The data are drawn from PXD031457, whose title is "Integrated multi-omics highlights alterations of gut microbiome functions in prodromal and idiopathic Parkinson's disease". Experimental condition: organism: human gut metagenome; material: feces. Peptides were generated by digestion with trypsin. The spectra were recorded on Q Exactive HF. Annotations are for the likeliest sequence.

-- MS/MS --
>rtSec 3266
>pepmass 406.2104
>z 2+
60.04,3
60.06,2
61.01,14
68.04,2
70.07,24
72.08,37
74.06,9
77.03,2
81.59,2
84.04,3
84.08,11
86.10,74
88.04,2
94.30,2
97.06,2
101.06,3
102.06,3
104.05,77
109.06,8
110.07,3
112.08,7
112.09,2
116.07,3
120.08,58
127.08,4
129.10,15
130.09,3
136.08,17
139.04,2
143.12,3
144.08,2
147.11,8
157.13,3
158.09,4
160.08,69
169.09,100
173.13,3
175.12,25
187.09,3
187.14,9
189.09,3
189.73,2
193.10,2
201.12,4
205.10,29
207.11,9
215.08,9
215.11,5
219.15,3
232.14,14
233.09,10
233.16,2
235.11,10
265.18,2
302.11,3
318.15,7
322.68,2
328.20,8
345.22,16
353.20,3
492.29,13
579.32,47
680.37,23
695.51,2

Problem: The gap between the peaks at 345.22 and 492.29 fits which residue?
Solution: gap=147.07; residue=phenylalanine (F); residue mass=147.07

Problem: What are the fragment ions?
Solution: y1 +R at 175.12, y2 +G at 232.14, y3 +L at 345.22, y4 +F at 492.29, y5 +S at 579.32, y6 +T at 680.37, b2 +MT at 233.09, y1-NH3 at 158.09, y2-NH3 at 215.11, y3-NH3 at 328.20, b2-H2O at 215.08, b3-H2O at 302.11, a2 at 205.10, internal TS at 189.09, internal SF-CO at 207.11, internal SF at 235.11, immonium S at 60.04, immonium T at 74.06, immonium L/I at 86.10, immonium M at 104.05, immonium R-NH3 at 112.09, immonium F at 120.08

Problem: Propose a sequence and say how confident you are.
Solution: {"MTSFLGR": "99%"}

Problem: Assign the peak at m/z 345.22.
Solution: m/z: 345.22 | Ion: y3 | Description: the last 3 residues (LGR), charge 1+